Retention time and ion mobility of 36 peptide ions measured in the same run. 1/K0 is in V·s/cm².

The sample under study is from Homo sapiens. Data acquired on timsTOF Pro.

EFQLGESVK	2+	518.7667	42.2	0.867
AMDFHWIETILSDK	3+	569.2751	97.7	0.802
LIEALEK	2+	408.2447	37.2	0.782
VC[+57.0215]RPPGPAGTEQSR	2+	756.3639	28.0	0.996
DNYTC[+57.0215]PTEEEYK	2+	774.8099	34.4	1.000
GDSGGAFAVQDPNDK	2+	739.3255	34.7	0.976
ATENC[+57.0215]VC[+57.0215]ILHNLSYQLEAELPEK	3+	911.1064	85.2	0.974
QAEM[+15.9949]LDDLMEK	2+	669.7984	47.7	0.966
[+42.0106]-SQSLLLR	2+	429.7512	40.7	0.802
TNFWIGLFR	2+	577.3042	88.4	0.904
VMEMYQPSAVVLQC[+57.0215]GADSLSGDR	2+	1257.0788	76.3	1.309
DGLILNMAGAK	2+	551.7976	60.2	0.897
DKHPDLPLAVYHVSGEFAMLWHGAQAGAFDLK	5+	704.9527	97.6	0.983
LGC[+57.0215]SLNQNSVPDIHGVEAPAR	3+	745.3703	52.3	0.980
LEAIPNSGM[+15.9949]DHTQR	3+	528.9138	26.1	0.811
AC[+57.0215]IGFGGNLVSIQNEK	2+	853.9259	63.7	1.086
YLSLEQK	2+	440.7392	31.9	0.829
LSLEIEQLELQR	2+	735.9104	74.1	1.030
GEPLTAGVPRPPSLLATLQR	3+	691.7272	74.1	0.889
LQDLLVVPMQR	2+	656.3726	69.7	0.942
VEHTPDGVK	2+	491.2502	9.4	0.822
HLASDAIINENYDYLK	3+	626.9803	59.3	0.942
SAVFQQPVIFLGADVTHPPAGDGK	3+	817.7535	79.8	1.046
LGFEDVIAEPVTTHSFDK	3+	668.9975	73.0	0.904
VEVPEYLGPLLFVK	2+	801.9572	97.9	1.041
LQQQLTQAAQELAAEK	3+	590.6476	59.6	0.861
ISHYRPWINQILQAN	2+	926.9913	64.5	1.136
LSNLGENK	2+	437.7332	23.8	0.796
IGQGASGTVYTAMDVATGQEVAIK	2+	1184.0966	72.0	1.294
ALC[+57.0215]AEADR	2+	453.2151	17.2	0.798
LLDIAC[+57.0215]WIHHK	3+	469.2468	62.1	0.758
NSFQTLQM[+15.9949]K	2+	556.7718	28.1	0.873
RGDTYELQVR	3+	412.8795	29.7	0.763
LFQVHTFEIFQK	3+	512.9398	70.4	0.782
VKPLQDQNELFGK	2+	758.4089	42.4	1.033
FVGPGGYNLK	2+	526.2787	44.4	0.867